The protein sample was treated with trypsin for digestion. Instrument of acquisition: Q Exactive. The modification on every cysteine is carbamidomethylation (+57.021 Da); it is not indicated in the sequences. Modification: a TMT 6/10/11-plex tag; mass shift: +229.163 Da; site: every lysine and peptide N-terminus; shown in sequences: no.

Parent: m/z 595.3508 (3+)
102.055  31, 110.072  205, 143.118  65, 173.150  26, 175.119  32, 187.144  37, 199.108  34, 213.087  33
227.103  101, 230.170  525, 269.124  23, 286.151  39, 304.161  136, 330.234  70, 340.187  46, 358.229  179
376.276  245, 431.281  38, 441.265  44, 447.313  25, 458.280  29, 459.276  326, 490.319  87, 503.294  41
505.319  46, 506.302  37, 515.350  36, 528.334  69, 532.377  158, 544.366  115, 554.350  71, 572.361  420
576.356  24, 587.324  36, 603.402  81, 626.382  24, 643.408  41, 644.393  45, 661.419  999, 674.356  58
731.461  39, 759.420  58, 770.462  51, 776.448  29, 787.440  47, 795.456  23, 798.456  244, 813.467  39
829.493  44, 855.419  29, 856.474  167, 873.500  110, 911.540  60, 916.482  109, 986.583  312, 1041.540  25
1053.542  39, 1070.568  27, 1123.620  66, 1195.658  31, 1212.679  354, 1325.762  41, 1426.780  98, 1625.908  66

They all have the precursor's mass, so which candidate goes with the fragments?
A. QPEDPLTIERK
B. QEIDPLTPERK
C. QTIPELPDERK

C, sequence QTIPELPDERK.

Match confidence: 99%
Marked peaks:
102.055 → E immonium
199.108 → internal PE-CO
213.087 → internal PD
227.103 → internal PE
230.170 → whole tag
286.151 → internal ER
330.234 → a1
340.187 → internal IPE
358.229 → b1
376.276 → y1
431.281 → a2
441.265 → b2-H2O
459.276 → b2
515.350 → y2-NH3
532.377 → y2
544.366 → a3
554.350 → b3-H2O
572.361 → b3
643.408 → y3-H2O
644.393 → y3-NH3
661.419 → y3
759.420 → y4-NH3
770.462 → a5
776.448 → y4
798.456 → b5
856.474 → y5-NH3
873.500 → y5
911.540 → b6
986.583 → y6
1123.620 → b8
1195.658 → y8-NH3
1212.679 → y8
1325.762 → y9